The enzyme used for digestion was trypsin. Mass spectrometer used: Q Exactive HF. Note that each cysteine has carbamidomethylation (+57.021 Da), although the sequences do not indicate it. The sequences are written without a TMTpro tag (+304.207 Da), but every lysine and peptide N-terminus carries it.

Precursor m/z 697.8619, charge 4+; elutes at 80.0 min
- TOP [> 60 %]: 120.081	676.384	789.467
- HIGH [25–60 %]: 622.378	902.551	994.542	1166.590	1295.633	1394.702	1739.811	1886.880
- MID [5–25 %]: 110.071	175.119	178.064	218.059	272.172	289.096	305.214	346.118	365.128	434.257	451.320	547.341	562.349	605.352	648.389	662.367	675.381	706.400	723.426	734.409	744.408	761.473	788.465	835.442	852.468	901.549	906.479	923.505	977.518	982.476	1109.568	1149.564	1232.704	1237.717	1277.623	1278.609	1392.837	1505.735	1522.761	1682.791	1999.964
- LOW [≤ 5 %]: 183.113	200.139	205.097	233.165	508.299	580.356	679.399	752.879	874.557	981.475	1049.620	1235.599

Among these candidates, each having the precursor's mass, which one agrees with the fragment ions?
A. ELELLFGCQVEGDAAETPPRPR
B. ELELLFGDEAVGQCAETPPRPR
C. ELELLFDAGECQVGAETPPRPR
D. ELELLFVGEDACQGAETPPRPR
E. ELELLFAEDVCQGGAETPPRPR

A, that is, ELELLFGCQVEGDAAETPPRPR. b and y ions matched to peaks: 22 for A, 16 for B, 15 for C, 15 for D and 15 for E.

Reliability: confident
Ion assignments: 120.08 Imm-F; 175.12 y1; 205.10 internal FG; 218.06 internal GC; 272.17 y2; 289.10 internal CQ; 305.21 intact tag; 346.12 internal GCQ; 365.13 internal FGC; 434.26 b1; 508.30 y4-NH3; 547.34 b2; 605.35 y5-NH3; 622.38 y5; 648.39 a3; 676.38 b3; 706.40 y6-NH3; 723.43 y6; 752.88 y14-H2O^2; 761.47 a4; 789.47 b4; 835.44 y7-NH3; 852.47 y7; 874.56 a5; 902.55 b5; 906.48 y8-NH3; 923.51 y8; 977.52 y9-NH3; 994.54 y9; 1049.62 b6; 1109.57 y10; 1149.56 y11-NH3; 1166.59 y11; 1277.62 y12-H2O; 1278.61 y12-NH3; 1295.63 y12; 1394.70 y13; 1505.74 y14-NH3; 1522.76 y14; 1682.79 y15; 1739.81 y16; 1886.88 y17; 1999.96 y18